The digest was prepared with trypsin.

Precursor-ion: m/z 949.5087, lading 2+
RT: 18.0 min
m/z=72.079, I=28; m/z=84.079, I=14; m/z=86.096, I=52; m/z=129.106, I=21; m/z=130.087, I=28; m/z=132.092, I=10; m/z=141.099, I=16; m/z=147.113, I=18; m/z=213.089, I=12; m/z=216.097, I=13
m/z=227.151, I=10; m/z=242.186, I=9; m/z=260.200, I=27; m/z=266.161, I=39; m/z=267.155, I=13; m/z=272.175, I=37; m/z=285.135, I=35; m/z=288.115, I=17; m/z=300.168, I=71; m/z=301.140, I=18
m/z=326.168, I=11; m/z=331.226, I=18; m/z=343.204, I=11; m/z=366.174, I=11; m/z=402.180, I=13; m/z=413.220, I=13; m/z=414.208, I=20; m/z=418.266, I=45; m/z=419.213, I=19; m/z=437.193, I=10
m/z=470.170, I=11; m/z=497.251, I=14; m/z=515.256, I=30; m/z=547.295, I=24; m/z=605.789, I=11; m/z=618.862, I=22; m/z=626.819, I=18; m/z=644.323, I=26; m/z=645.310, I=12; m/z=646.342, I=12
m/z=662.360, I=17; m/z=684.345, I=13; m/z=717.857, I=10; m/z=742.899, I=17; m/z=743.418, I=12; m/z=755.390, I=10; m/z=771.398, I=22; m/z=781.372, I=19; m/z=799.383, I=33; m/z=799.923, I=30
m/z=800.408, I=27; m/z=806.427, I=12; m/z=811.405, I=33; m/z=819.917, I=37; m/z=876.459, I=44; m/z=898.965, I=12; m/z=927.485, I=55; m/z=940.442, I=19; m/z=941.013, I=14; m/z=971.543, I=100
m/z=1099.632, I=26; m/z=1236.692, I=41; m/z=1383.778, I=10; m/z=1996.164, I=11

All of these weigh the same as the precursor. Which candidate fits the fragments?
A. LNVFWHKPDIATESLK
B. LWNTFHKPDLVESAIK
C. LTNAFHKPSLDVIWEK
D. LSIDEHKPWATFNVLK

B (LWNTFHKPDLVESAIK). Compare the matched b and y ions: 4 for A, 20 for B, 5 for C and 4 for D.

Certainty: confident
Peak assignments:
immonium V 72.079
immonium K-17 84.079
immonium L/I 86.096
y1-17 130.087
y1 147.113
internal-PD 213.089
internal-NT 216.097
y2-18 242.186
y2 260.200
internal-HK 266.161
a2 272.175
internal-FH 285.135
internal-ESA 288.115
b2 300.168
internal-PDL 326.168
y3 331.226
internal-WNT 402.180
b3 414.208
y4 418.266
b4-18 497.251
b4 515.256
y5 547.295
y11^2 618.862
b10^2 626.819
b5-18 644.323
b5-17 645.310
y13^2 742.899
a6 771.398
b6-18 781.372
b6 799.383
y14^2 799.923
b14-17^2 811.405
b14^2 819.917
b15^2 876.459
b7 927.485
precursor-17^2 941.013
y9 971.543
y10 1099.632
y11 1236.692
y12 1383.778